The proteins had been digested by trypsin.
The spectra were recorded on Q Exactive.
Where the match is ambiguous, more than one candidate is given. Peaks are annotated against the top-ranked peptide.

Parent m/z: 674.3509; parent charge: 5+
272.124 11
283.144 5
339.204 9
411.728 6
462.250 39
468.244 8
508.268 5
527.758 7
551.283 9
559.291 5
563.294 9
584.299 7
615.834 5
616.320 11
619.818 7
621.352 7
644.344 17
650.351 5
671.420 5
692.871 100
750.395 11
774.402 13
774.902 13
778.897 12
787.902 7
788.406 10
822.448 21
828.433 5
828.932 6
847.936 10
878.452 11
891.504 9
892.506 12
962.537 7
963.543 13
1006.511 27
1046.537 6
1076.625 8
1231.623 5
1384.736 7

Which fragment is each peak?
822.448 (y7); 411.728 (y7++); 1046.537 (y9 +SH); 559.291 (y10++ +A); 615.834 (y11++ +L); 644.344 (y12++ +G); 1384.736 (y13 +P); 692.871 (y13++); 462.250 (y13+++); 774.402 (y14++ +Y); 847.936 (y15++ +F); 508.268 (b4); 621.352 (b5 +L); 750.395 (b6 +E); 878.452 (b7 +Q); 1006.511 (b8 +Q); 1231.623 (b10 +PQ); 616.320 (b10++); 787.902 (b13++ +IET); 778.897 (b13-H2O++); 828.433 (b14-H2O++); 339.204 (internal PQI); 468.244 (internal PQIE); 563.294 (internal PGLASH); 774.902 (y14++ isotope); 788.406 (b13++ isotope); 828.932 (b14-H2O++ isotope)

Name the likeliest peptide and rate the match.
{"IAHWLEQQPQIETVFYPGLASHPQHELAK": 0.99}